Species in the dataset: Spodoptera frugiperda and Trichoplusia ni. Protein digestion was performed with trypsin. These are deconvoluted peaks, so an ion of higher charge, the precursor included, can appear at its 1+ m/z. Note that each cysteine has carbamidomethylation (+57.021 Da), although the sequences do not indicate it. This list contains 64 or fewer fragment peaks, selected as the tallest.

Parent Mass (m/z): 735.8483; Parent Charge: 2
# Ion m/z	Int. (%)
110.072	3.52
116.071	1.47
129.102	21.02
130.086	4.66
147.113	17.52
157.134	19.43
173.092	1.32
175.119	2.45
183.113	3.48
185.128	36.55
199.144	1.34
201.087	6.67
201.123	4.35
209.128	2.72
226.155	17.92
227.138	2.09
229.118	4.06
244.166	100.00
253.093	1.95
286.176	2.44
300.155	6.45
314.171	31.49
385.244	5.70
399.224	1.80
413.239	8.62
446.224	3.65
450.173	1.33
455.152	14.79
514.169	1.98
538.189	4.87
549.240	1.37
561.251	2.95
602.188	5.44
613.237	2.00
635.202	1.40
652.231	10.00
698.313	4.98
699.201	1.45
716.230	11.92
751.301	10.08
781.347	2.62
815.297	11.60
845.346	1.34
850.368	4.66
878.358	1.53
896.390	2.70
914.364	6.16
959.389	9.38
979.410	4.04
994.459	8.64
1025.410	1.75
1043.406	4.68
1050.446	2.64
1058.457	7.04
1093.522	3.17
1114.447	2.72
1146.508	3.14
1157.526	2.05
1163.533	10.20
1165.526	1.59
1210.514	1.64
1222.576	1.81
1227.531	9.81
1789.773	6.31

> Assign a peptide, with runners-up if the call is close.
- LAEVVNM[+15.9949]HDSDPK (confidence 0.99)

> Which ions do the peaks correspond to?
244.17 = y2+ | 185.13 = b2+ | 314.17 = b3+ | 129.10 = y1-H2O+ | 157.13 = a2+ | 226.16 = y2-H2O+ | 147.11 = y1+ | 455.15 = internal HDSD | 1163.53 = b11-CH4SO+ | 1227.53 = b11+ | 959.39 = y8+ | 994.46 = y9-CH4SO+ | 413.24 = b4+ | 1058.46 = y9+ | 201.09 = internal AE | 300.16 = internal AEV | 385.24 = a4+ | 698.31 = y6+ | 130.09 = y1-NH3+ | 201.12 = internal EV-CO | 229.12 = internal EV | 446.22 = y4+ | 110.07 = imm H | 1093.52 = y10-CH4SO+ | 561.25 = y5+ | 781.35 = y7-CH4SO+ | 286.18 = a3+ | 227.14 = y2-NH3+ | 1157.53 = y10+ | 514.17 = internal NM[+15.9949]HD | 253.09 = internal HD | 1222.58 = y11-CH4SO+ | 399.22 = internal AEVV | 1210.51 = b11-NH3+ | 845.35 = y7+ | 199.14 = internal VV | 173.09 = internal AE-CO